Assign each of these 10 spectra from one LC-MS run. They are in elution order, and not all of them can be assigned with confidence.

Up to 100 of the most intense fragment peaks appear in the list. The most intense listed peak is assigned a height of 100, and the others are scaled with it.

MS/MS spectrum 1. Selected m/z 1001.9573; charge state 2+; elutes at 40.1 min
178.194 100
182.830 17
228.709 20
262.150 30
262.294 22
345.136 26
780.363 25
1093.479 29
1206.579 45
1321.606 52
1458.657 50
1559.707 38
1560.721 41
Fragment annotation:
m/z 262.15: y(2)
m/z 1093.48: y(8)
m/z 1206.58: y(9)
m/z 1321.61: y(10)
m/z 1458.66: y(11)
m/z 1559.71: y(12)
m/z 780.36: y(12)++
m/z 345.14: b(4)
m/z 1560.72: y(12) M+1
Leading candidate: GTADVTHDLQEMK(+57.02)EESR (confidence 0.20) / GTADVTHDLQEMKE(+57.02)ESR (confidence 0.05) / GTADVTHDLQEMKEE(+57.02)SR (confidence 0.05) / GTADVTHDLQE(+57.02)MKEESR (confidence 0.05)
The fragments leave the site open.

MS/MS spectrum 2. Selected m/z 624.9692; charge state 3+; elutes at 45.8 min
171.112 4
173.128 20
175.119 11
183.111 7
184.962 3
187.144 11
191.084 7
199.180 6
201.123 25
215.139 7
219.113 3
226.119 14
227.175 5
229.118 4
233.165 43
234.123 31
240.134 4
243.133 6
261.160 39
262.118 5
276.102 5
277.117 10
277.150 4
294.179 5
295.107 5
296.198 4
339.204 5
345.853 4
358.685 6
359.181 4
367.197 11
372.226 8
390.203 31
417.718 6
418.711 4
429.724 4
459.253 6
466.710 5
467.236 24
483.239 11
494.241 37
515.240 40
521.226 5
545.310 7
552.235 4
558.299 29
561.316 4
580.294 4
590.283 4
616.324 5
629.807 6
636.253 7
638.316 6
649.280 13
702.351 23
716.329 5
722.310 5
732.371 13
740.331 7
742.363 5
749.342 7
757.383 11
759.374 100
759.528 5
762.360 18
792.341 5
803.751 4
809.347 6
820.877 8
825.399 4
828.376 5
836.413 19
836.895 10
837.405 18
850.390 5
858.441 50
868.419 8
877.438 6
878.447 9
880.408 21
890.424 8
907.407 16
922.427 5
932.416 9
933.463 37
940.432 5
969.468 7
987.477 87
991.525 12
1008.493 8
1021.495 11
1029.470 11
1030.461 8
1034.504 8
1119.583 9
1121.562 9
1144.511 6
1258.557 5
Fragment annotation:
m/z 277.15: y(5)++
m/z 836.41: y(8)
m/z 418.71: y(8)++
m/z 933.46: y(9)
m/z 467.24: y(9)++
m/z 1034.50: y(10)
m/z 1121.56: y(11)
m/z 629.81: y(12)++
m/z 836.90: y(16)++
m/z 880.41: y(17)++
m/z 201.12: b(2)
m/z 940.43: b(9)
m/z 372.23: y(4)-H2O
m/z 828.38: y(16)-NH3++
m/z 183.11: b(2)-H2O
m/z 296.20: b(3)-H2O
m/z 922.43: b(9)-H2O
m/z 173.13: a(2)
Leading candidate: LSLEGDHSTPPS(+27.99)AYGSVK (confidence 0.30) / LSLEGDHSTPPSAYGS(+27.99)VK (confidence 0.05)
The fragments leave the site open.

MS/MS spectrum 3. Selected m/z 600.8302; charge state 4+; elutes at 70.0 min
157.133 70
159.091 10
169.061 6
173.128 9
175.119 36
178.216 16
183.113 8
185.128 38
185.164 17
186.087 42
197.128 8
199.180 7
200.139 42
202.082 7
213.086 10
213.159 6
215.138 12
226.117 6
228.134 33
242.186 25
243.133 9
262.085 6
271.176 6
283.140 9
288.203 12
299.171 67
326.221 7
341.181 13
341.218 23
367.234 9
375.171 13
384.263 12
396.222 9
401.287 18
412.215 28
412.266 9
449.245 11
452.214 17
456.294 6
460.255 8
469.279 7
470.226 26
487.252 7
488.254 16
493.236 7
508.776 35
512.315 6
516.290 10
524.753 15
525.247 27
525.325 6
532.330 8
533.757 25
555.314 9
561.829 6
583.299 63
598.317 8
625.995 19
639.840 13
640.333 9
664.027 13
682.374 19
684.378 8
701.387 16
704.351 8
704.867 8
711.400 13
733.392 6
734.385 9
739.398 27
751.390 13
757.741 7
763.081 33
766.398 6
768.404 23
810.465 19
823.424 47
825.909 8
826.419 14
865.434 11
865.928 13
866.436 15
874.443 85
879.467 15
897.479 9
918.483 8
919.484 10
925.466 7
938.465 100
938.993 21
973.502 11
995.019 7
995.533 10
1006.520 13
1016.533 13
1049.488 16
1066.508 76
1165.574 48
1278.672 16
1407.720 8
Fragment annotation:
m/z 175.12: y(1)
m/z 288.20: y(2)
m/z 401.29: y(3)
m/z 532.33: y(4)
m/z 766.40: y(6)
m/z 823.42: y(7)
m/z 412.22: y(7)++
m/z 1066.51: y(9)
m/z 533.76: y(9)++
m/z 1165.57: y(10)
m/z 583.30: y(10)++
m/z 1278.67: y(11)
m/z 639.84: y(11)++
m/z 1407.72: y(12)
m/z 704.35: y(12)++
m/z 768.40: y(13)++
m/z 825.91: y(14)++
m/z 874.44: y(15)++
m/z 626.00: y(16)+++
m/z 995.02: y(17)++
m/z 701.39: y(18)+++
m/z 739.40: y(19)+++
m/z 763.08: y(20)+++
m/z 185.13: b(2)
m/z 299.17: b(3)
m/z 561.83: b(10)++
m/z 384.26: y(3)-NH3
m/z 1049.49: y(9)-NH3
m/z 524.75: y(9)-H2O++
m/z 525.25: y(9)-NH3++
m/z 865.43: y(15)-H2O++
m/z 865.93: y(15)-NH3++
m/z 367.23: b(7)-NH3++
m/z 157.13: a(2)
m/z 271.18: a(3)
m/z 185.16: internal IV-CO
m/z 186.09: internal AN
m/z 200.14: internal NL-CO
m/z 213.09: internal PD
m/z 213.16: internal IV
m/z 215.14: internal EI-CO
m/z 228.13: internal NL
m/z 242.19: internal LK
m/z 243.13: internal EI
m/z 341.18: internal KPD
m/z 341.22: internal NLL
m/z 469.28: internal KPDK
m/z 470.23: internal PDKE
m/z 682.37: internal PDKEIV
m/z 866.44: y(15)-NH3++ M+1
Leading candidate: IANLLKPDKEIVQDGD(-18.01)HMIIR (confidence 0.85)
PTMs: dehydration on D16 | Mass error: -3.2 ppm | Bond coverage: 18 of 20 | Protein: Retinol-binding protein 1 (RBP1, P09455) | Location: 33-53 | Order not shown by the fragments: Q13-D14, D16-H17

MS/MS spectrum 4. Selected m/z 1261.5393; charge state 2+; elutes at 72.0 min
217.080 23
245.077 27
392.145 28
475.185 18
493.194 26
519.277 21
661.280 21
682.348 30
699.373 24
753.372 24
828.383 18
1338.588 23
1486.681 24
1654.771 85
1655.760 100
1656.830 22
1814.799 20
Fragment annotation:
m/z 519.28: y(5)
m/z 753.37: y(7)
m/z 1486.68: y(13)
m/z 1654.77: y(15)
m/z 1814.80: y(16)
m/z 245.08: b(2)
m/z 392.15: b(3)
m/z 493.19: b(4)
m/z 475.19: b(4)-H2O
m/z 217.08: a(2)
m/z 1655.76: y(15) M+1
Leading candidate: DEFTNTC(+57.02)PAD(-18.01)QEIEHAYSDVAK (confidence 0.30)

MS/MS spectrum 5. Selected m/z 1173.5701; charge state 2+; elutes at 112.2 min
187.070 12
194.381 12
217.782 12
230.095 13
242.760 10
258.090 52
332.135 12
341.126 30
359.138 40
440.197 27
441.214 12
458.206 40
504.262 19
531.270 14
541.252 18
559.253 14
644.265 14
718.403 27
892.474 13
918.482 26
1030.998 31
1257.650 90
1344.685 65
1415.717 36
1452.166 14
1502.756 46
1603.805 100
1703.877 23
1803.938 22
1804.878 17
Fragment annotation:
m/z 504.26: y(4)
m/z 718.40: y(6)
m/z 918.48: y(8)
m/z 1257.65: y(11)
m/z 1344.69: y(12)
m/z 1415.72: y(13)
m/z 1502.76: y(14)
m/z 1603.81: y(15)
m/z 1803.94: y(17)
m/z 1031.00: y(19)++
m/z 187.07: b(2)
m/z 644.27: b(6)
m/z 230.10: internal PC(+57.02)-CO
m/z 258.09: internal PC(+57.02)
m/z 341.13: internal PC(+57.02)T-H2O
m/z 359.14: internal PC(+57.02)T
m/z 458.21: internal VPC(+57.02)T
m/z 559.25: internal PC(+57.02)TVT
Leading candidate: GEVPC(+57.02)TVTSASPLEEATLS(+27.99)ELK (confidence 0.85)
PTMs: carbamidomethylation on C5 and formylation on S19 | Mass error: -2.2 ppm | Bond coverage: 12 of 21 | Protein: ATP synthase peripheral stalk subunit OSCP, mitochondrial (ATP5PO, P48047) | Location: 137-158 | Order not shown by the fragments: G1-E2, P4-C5, P12-E14, E15-A16, T17-L18, S19-K22

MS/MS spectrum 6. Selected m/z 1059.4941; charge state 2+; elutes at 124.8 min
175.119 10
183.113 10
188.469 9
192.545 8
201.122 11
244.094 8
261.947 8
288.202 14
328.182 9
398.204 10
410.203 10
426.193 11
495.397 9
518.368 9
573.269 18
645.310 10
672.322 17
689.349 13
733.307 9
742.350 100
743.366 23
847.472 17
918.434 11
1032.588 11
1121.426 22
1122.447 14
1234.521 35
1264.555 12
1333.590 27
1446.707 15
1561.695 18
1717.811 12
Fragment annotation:
m/z 573.27: y(6)
m/z 733.31: y(7)
m/z 1121.43: y(10)
m/z 1234.52: y(11)
m/z 1333.59: y(12)
m/z 1561.70: y(14)
m/z 1717.81: y(16)
m/z 201.12: b(2)
m/z 672.32: b(7)
m/z 183.11: b(2)-H2O
Leading candidate: ISAEGVDIVLDC(+57.02)LC(+57.02)GD(-18.01)NTGK (confidence 0.30) / ISAEGVDIVLDC(+57.02)LC(+57.02)GDNT(-18.01)GK (confidence 0.10)
The fragments leave the site open.

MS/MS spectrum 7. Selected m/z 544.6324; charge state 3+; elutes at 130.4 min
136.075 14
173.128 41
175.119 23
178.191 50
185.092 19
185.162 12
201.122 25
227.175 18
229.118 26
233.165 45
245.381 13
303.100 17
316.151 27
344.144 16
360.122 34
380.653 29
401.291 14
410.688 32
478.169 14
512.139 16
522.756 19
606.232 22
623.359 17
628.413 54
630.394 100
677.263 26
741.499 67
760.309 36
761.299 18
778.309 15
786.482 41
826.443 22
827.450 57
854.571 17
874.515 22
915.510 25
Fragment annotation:
m/z 175.12: y(1)
m/z 401.29: y(3)
m/z 628.41: y(5)
m/z 741.50: y(6)
m/z 854.57: y(7)
m/z 478.17: b(5)
m/z 606.23: b(6)
m/z 677.26: b(7)
m/z 778.31: b(8)
m/z 760.31: b(8)-H2O
m/z 380.65: b(8)-H2O++
Leading candidate: HD(-18.01)ADGQATLLNLLLR (confidence 0.45) / HDAD(-18.01)GQATLLNLLLR (confidence 0.45)
The fragments leave the site open.
Protein: 26S proteasome non-ATPase regulatory subunit 3 (PSMD3, O43242) | Location: 242-256

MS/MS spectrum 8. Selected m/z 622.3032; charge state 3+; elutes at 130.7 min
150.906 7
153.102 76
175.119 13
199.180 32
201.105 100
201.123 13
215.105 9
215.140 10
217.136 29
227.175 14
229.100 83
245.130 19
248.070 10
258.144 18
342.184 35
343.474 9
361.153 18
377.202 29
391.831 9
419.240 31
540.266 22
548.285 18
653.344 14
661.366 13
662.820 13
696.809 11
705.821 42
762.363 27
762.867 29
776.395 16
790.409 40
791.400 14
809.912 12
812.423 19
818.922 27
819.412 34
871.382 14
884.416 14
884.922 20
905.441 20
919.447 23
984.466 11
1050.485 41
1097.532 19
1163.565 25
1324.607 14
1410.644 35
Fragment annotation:
m/z 377.20: y(3)
m/z 540.27: y(4)
m/z 653.34: y(5)
m/z 790.41: y(6)
m/z 919.45: y(7)
m/z 1050.49: y(8)
m/z 1163.57: y(9)
m/z 1410.64: y(11)
m/z 705.82: y(11)++
m/z 762.36: y(12)++
m/z 884.42: y(14)++
m/z 229.10: b(2)
m/z 342.18: b(3)
m/z 258.14: y(2)-H2O
m/z 696.81: y(11)-H2O++
m/z 809.91: y(13)-H2O++
m/z 201.11: a(2)
m/z 199.18: internal IL-CO
m/z 201.12: internal LS
m/z 217.14: internal MI-CO
m/z 227.18: internal IL
m/z 245.13: internal MI
m/z 248.07: internal SC(+57.02)
m/z 361.15: internal LSC(+57.02)
m/z 762.87: y(12)++ M+1
m/z 884.92: y(14)++ M+1
Leading candidate: PMILSC(+57.02)LMEHLYTEK (confidence 0.99)
PTMs: carbamidomethylation on C6 | Mass error: -3.0 ppm | Bond coverage: 11 of 14 | Protein: Golgi apparatus protein 1 (GLG1, Q92896) | Location: 523-537 | Order not shown by the fragments: S5-C6, T13-K15

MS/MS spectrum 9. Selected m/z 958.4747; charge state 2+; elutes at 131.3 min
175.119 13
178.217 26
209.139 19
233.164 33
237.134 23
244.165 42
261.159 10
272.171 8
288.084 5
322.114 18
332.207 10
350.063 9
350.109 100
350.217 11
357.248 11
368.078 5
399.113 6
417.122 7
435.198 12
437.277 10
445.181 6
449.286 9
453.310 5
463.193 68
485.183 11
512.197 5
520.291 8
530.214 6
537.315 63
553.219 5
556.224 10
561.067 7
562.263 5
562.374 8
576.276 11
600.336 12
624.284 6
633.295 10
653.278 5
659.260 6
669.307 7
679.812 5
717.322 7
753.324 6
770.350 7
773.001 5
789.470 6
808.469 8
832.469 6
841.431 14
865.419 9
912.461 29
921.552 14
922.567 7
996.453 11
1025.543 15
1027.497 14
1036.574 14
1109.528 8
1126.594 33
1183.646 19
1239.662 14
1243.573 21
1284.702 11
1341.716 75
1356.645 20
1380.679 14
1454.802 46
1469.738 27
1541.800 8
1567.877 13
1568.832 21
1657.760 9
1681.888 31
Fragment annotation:
m/z 244.17: y(2)
m/z 357.25: y(3)
m/z 841.43: y(7)
m/z 912.46: y(8)
m/z 1025.54: y(9)
m/z 1126.59: y(10)
m/z 1239.66: y(11)
m/z 261.16: b(2)
m/z 453.31: y(4)-NH3
m/z 659.26: b(6)-H2O
m/z 233.16: a(2)
Leading candidate: FLDGDELTLAD(-18.01)C(+57.02)NLLPK (confidence 0.85)
PTMs: dehydration on D11 and carbamidomethylation on C12 | Mass error: -2.5 ppm | Bond coverage: 8 of 16 | Order not shown by the fragments: F1-L2, D3-E6, D11-L14, P16-K17

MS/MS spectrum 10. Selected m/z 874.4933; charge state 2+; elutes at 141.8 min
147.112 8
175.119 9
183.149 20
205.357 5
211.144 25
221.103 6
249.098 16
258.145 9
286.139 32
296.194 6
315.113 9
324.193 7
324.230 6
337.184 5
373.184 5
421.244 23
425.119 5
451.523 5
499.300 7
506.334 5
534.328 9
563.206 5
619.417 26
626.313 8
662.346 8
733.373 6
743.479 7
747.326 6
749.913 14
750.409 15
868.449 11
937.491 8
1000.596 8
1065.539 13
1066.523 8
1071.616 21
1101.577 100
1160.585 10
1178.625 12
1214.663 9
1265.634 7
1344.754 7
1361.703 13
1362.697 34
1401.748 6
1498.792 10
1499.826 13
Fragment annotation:
m/z 147.11: y(1)
m/z 733.37: y(7)
m/z 1101.58: y(11)
m/z 1214.66: y(12)
m/z 324.19: b(3)
m/z 421.24: b(4)
m/z 534.33: b(5)
m/z 296.19: a(3)
m/z 506.33: a(5)
m/z 324.23: internal LLP
Leading candidate: D(-18.01)LLPLLPGTIAGEIESK (confidence 0.40)

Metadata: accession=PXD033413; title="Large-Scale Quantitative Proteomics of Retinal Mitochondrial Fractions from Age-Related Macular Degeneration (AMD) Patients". The specimen is from Homo sapiens. Conditions of this sample: material: retinal pigment epithelium, organelle-enriched fraction; clinical group: early AMD (Minnesota Grading System stage 2). The digesting enzyme was trypsin. Instrument for these spectra: Orbitrap Fusion Lumos.